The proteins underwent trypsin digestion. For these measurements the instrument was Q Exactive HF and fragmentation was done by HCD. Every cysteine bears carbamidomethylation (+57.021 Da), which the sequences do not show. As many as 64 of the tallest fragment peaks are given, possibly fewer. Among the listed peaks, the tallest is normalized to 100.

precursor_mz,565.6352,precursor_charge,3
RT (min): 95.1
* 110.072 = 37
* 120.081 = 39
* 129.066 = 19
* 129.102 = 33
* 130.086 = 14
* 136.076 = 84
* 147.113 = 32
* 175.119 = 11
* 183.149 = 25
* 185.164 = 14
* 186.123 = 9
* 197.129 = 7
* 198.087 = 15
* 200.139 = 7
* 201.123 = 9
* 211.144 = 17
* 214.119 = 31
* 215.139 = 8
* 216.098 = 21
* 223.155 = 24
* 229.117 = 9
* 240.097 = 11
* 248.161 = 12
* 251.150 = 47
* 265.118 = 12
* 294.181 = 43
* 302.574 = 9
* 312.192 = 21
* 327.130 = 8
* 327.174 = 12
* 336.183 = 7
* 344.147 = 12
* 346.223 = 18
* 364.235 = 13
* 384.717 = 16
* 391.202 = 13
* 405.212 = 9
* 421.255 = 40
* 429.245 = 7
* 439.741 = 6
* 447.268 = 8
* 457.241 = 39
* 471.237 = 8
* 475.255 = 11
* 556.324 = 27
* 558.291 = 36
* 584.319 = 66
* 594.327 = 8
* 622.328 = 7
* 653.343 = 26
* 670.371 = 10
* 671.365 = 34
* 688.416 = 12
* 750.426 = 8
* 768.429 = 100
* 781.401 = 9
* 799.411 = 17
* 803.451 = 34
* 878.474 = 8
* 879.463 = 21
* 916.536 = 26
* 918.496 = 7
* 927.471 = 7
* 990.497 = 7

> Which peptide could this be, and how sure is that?
HLLGYSQQPLTYFK [99%]

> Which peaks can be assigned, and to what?
147.11 -> y1 +K, 294.18 -> y2 +F, 457.24 -> y3 +Y, 558.29 -> y4 +T, 768.43 -> y6 +PL, 384.72 -> y6 2+, 251.15 -> b2 +HL, 364.24 -> b3 +L, 421.26 -> b4 +G, 584.32 -> b5 +Y, 336.18 -> b6 2+ +S, 799.41 -> b7 +Q, 927.47 -> b8 +Q, 129.10 -> y1-H2O, 130.09 -> y1-NH3, 750.43 -> y6-H2O, 878.47 -> y7-H2O, 879.46 -> y7-NH3, 439.74 -> y7-H2O 2+, 346.22 -> b3-H2O, 653.34 -> b6-H2O, 327.17 -> b6-H2O 2+, 781.40 -> b7-H2O, 391.20 -> b7-H2O 2+, 223.16 -> a2, 556.32 -> a5, 183.15 -> PL-CO internal, 197.13 -> LT-H2O internal, 198.09 -> SQ-H2O internal, 211.14 -> PL internal, 215.14 -> LT internal, 216.10 -> SQ internal, 265.12 -> TY internal, 312.19 -> PLT internal, 475.26 -> PLTY internal, 622.33 -> PLTYF internal, 110.07 -> imm(H), 120.08 -> imm(F), 136.08 -> imm(Y)

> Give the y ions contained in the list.
y1, y2, y3, y4 and y6.

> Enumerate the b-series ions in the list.
b2, b3, b4, b5, b6, b7 and b8.

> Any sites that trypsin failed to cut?
No site was missed.